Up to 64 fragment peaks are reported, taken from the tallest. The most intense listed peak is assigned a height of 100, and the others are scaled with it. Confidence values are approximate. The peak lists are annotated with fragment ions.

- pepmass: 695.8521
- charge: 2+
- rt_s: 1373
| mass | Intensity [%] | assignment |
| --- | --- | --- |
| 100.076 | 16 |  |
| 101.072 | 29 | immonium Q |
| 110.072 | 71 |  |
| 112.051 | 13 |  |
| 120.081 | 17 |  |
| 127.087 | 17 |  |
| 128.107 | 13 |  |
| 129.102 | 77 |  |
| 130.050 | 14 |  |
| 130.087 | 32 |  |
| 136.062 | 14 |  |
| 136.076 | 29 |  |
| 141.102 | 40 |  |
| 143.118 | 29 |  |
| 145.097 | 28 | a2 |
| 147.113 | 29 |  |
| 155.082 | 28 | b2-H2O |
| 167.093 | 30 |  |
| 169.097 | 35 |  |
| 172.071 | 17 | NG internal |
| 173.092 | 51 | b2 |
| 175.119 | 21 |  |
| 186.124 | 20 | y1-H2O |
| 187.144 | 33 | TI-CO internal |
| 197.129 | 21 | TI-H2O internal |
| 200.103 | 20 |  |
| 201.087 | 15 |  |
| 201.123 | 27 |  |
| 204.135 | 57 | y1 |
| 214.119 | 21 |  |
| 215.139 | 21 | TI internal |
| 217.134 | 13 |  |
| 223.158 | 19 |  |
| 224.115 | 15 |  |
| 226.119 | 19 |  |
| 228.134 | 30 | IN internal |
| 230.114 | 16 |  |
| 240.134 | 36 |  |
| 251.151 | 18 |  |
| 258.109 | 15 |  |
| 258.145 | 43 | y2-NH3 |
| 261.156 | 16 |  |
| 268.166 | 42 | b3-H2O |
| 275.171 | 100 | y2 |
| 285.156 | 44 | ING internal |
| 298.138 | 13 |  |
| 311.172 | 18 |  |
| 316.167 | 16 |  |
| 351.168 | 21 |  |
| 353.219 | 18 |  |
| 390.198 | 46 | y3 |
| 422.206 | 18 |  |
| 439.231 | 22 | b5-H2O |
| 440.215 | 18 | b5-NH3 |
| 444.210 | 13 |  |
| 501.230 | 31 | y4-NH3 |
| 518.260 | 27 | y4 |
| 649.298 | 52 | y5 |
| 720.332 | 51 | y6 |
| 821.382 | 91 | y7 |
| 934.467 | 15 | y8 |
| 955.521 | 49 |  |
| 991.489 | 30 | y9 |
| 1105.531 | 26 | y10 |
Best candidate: ATINGLTAMQDAK(cam)
Confidence in the match: 0.15
Next best: ATINGLTAMQD(cam)AK, 0.15
These differ only in where the modification sits.
Observed mass: 1389.690 Da

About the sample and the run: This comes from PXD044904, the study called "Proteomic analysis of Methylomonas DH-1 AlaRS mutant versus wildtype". Organism: Methylomonas sp. Sample details: strain: DH-1; material: cells; medium: nitrate mineral salts medium with 20% methane. Protease used: trypsin. MS2 spectra: HCD, acquired on Q Exactive Plus.